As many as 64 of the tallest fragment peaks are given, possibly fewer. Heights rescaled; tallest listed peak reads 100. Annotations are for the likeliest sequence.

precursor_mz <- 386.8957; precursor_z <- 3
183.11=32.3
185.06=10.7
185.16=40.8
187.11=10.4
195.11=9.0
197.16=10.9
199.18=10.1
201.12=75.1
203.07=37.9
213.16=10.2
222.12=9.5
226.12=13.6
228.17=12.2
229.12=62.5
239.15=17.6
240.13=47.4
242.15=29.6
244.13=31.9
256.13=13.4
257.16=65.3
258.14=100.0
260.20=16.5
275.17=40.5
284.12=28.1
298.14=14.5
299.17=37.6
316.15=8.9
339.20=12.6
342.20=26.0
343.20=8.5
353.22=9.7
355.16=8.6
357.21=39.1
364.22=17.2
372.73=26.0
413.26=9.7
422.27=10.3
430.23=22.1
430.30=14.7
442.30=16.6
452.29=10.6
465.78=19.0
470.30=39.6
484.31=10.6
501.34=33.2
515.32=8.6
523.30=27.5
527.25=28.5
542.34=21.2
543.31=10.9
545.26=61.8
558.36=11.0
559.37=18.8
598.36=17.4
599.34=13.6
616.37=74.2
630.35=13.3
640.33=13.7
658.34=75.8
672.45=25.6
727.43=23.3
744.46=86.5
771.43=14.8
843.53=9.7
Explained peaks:
  275.17 y2 +QK
  501.34 y4 +LL
  616.37 y5 +D
  744.46 y6 +K
  372.73 y6++
  843.53 y7 +V
  422.27 y7++
  465.78 y8++ +S
  523.30 y9++ +D
  229.12 b2 +ID
  316.15 b3 +S
  543.31 b5 +VK
  658.34 b6 +D
  771.43 b7 +L
  257.16 y2-H2O
  258.14 y2-NH3
  484.31 y4-NH3
  598.36 y5-H2O
  599.34 y5-NH3
  727.43 y6-NH3
  364.22 y6-NH3++
  413.26 y7-H2O++
  298.14 b3-H2O
  640.33 b6-H2O
  201.12 a2
  515.32 a5
  630.35 a6
  185.06 int. DS-H2O
  187.11 int. SV
  203.07 int. DS
  228.17 int. VK
  242.15 int. LQ
  244.13 int. KD
  342.20 int. DLL
  343.20 int. VKD
  357.21 int. KDL
  430.23 int. DSVK
  470.30 int. KDLL
Potential peptides: {"IDSVKDLLQK": "very high, 99%"}
Elemental formula: C51H91N13O17; Precursor error: -0.3 ppm; Bond coverage: 8 of 9; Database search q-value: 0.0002; Taxon: Chlorobaculum tepidum; Neutral mass: 1157.665 Da

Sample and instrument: The sample analysed here came from Chlorobaculum tepidum TLS. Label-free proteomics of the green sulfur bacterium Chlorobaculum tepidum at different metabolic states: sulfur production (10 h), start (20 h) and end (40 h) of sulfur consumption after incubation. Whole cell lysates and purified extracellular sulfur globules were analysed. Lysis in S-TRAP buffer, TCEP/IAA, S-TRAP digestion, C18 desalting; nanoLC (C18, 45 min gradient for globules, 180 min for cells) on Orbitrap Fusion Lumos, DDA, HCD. Conditions of this sample: material: extracellular sulfur globules; time: 20 hours post incubation. Cleavage enzyme: trypsin. The spectra were recorded with HCD fragmentation.